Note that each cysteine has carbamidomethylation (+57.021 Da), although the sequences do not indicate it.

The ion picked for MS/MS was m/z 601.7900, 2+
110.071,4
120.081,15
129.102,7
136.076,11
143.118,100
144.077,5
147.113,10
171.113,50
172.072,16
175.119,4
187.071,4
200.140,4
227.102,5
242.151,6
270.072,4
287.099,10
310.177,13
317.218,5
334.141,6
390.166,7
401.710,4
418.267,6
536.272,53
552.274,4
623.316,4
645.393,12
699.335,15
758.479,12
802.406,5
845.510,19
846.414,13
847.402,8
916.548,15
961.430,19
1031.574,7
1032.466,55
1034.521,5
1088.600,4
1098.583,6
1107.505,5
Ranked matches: {"AVADFYPEYK": "99%"}
PTMs: none | Elemental formula: C58H79N11O17 | Calculated monoisotopic mass: 1201.5655 Da | Precursor mass error: -0.1 ppm | Backbone bonds with an ion: 6 of 9 | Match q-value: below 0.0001
Assigned peaks: y1 at 147.113, y2 at 310.177, y4 at 536.272, y5 at 699.335, y7 at 961.430, y8 at 1032.466, b2 at 171.113, b3 at 242.151, y1-H2O at 129.102, a2 at 143.118, int. AD at 187.071, int. PE at 227.102, int. ADF at 334.141, int. YPE at 390.166, Imm-F at 120.081, Imm-Y at 136.076
Probably mixed in: NGDASINLTGLK (2+), giving b2 at 172.072, b3 at 287.099, y3 at 317.218, y4 at 418.267, y6 at 645.393, y7 at 758.479, y8 at 845.510, y9 at 916.548, y10 at 1031.574, y11 at 1088.600

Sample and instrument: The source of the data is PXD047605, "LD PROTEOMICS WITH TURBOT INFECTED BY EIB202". Sample: Scophthalmus maximus. Recorded for this sample: material: liver lipid droplets; time: 48 hours post-injection; treatment: PBS injection (control). Cleavage enzyme: trypsin. Run on Q Exactive HF, fragmented with HCD.